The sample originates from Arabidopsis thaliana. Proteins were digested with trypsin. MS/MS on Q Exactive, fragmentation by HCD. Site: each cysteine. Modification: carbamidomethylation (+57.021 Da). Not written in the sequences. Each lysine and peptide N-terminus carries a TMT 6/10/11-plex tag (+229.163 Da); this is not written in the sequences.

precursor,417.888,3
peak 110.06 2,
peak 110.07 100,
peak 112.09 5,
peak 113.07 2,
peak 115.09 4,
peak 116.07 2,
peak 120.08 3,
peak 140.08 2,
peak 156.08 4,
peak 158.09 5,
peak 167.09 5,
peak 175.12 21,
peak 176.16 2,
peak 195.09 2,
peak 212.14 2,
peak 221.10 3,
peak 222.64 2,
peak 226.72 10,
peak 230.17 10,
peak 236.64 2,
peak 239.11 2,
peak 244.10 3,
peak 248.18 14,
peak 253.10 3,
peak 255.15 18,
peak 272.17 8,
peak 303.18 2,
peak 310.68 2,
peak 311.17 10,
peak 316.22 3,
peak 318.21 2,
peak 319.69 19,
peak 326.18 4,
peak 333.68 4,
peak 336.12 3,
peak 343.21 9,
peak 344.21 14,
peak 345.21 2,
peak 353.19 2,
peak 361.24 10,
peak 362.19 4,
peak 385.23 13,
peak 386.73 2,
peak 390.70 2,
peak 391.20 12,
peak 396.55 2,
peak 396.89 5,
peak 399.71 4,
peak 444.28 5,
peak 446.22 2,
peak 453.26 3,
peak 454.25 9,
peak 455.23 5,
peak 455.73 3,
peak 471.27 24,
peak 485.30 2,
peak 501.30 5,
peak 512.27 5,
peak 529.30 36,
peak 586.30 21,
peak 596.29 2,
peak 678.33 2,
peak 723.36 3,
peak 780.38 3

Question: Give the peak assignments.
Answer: 110.07: H immonium; 112.09: R-NH3 immonium; 158.09: y1-NH3; 167.09: int. GH-CO; 175.12: y1; 195.09: int. GH; 230.17: intact tag; 244.10: int. DQ; 253.10: int. HD; 255.15: y2-NH3; 272.17: y2; 316.22: a1; 326.18: y3-NH3; 333.68: b4 2+; 343.21: y3; 344.21: b1; 362.19: y6 2+; 390.70: y7 2+; 391.20: b5 2+; 444.28: a2; 446.22: b6-H2O 2+; 453.26: y4-H2O; 454.25: y4-NH3; 455.23: b6 2+; 471.27: y4; 501.30: a3; 512.27: b3-NH3; 529.30: b3; 586.30: y5; 723.36: y6; 780.38: y7

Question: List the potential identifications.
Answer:
1. NQGHDQAPR, probability 99%

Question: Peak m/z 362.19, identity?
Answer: m/z 362.19 = y6 2+; the last 6 residues (HDQAPR), charge 2+.

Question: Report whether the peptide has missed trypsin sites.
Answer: It has none.